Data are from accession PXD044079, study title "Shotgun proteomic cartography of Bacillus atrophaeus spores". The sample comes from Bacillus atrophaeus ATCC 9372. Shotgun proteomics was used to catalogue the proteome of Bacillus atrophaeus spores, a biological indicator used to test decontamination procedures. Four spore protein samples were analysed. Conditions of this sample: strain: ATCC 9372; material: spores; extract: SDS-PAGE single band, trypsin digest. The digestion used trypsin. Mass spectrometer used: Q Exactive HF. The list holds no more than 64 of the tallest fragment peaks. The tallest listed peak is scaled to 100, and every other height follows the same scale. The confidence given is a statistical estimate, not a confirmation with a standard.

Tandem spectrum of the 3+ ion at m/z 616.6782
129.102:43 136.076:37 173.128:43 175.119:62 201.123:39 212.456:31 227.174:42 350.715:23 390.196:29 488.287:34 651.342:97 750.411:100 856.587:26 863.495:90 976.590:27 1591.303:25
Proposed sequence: SLNLSNTAAILVYEALR [0.90]
Mods: none
Error: -1.3 ppm
Explained intensity: 76%
Cleavages seen: 7 of 16
Species: Bacillus atrophaeus
Precursor neutral mass: 1847.013 Da
Fragment assignments: 175.119 is y1; 488.287 is y4; 651.342 is y5; 750.411 is y6; 863.495 is y7; 976.590 is y8; 201.123 is b2; 173.128 is a2; 227.174 is int. IL; 136.076 is immonium Y